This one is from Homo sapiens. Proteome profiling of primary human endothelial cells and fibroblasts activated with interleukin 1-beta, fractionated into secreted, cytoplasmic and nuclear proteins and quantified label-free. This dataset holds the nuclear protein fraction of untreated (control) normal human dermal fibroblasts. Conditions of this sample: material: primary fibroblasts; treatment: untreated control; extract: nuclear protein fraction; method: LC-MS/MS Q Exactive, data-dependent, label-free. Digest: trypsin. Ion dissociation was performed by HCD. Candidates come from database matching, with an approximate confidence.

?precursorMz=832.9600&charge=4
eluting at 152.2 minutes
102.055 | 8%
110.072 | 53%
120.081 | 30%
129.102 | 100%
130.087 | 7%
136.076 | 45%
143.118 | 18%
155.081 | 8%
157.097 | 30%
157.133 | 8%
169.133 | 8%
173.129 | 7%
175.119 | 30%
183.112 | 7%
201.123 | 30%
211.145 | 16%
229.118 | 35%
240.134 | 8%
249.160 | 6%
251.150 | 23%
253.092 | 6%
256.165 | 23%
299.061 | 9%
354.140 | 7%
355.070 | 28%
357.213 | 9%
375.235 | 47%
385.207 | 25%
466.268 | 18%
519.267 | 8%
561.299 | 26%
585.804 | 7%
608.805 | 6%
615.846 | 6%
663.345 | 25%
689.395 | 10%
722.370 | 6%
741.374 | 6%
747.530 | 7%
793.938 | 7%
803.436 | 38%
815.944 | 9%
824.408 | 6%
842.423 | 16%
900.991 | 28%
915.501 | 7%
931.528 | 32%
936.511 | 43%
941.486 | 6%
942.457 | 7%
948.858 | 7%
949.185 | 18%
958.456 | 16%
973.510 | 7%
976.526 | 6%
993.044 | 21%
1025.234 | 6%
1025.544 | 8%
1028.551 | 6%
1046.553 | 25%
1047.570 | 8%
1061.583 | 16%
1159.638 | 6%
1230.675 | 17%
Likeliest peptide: GVVEVTHDLQKHLAGLGLTEAIDKNKADLSR with an M+1 precursor
Probability correct: 90%
Calculated monoisotopic mass: 3326.7947 Da | Matched intensity: 71% | Cleavages seen: 18 of 30 | Source protein: Serpin H1 (SERPINH1, P50454) | Residues: 309-339 | Organism: Homo sapiens | Observed mass: 3327.811 Da (M+1 peak)
Peak labels: 129.102 = a2; 110.072 = imm. H; 375.235 = y3; 936.511 = y18++; 803.436 = y7; 229.118 = internal VE; 931.528 = y8; 201.123 = internal VT; 157.097 = b2; 175.119 = y1; 900.991 = y17++; 561.299 = y5; 1046.553 = y9; 385.207 = b4; 663.345 = b12-H2O++; 251.150 = internal HL; 256.165 = b3; 993.044 = y19++; 466.268 = y8++; 949.185 = y26+++ isotope; 1230.675 = y11; 1061.583 = y20++; 689.395 = y6; 815.944 = y15++; 357.213 = a4; 102.055 = imm. E; 948.858 = y26+++; 354.140 = internal THD; 173.129 = internal VT-CO; 183.112 = internal VT-H2O; 253.092 = internal HD; 1159.638 = y10; 1028.551 = y9-H2O; 976.526 = b19-NH3++; 615.846 = y11++